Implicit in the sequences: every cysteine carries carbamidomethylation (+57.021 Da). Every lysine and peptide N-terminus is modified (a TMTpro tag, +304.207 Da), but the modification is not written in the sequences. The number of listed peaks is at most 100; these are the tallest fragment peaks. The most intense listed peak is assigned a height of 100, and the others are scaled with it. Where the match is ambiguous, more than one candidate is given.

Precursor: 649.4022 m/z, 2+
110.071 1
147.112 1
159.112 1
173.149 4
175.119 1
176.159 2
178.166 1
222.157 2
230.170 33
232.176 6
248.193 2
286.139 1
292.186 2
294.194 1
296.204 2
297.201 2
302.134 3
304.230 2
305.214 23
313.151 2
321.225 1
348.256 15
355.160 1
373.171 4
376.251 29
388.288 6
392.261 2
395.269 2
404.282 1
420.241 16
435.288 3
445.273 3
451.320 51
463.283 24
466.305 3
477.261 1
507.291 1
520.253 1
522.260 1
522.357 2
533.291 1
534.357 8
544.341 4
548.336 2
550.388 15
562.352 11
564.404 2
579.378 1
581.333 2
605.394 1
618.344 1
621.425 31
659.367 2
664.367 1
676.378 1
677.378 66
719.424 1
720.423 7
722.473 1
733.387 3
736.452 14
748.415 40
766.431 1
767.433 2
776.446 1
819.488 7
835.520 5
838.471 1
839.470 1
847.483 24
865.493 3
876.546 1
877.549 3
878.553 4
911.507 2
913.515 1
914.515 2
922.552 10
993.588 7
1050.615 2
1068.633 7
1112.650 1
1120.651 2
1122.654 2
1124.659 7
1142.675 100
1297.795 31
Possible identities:
- ASVDAVK, 99%
Elemental formula: C45[13C]14H102N10[15N]4O17 | Precursor error: +0.0 ppm | Share of listed intensity explained: 61% | Bonds covered: 6 of 6 | Source protein: Collagen alpha-1(VI) chain (Col6a1, Q04857) | Location: 114-120 | Taxon: Mus musculus | Measured neutral mass: 1296.790 Da | Residues whose order the peaks leave open: none
Ion assignments:
- y1, 451.320
- y2, 550.388
- y3, 621.425
- y4, 736.452
- y5, 835.520
- y6, 922.552
- b1, 376.251
- b2, 463.283
- b3, 562.352
- b4, 677.378
- b5, 748.415
- b6, 847.483
- y4-17, 719.424
- b2-18, 445.273
- b3-18, 544.341
- b4-18, 659.367
- a1, 348.256
- a2, 435.288
- a3, 534.357
- a5, 720.423
- a6, 819.488
- parent, 1297.795
- internal VDA, 286.139
- internal SVD, 302.134
- internal SVDA, 373.171
- whole tag, 305.214

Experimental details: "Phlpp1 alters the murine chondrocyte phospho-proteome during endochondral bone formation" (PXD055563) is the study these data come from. The biological material was derived from Mus musculus. Experimental condition: material: chondrocytes; extract: total protein (unenriched); fraction: 04. Digestion protease: trypsin. Tandem mass spectra were obtained on Orbitrap Fusion Lumos.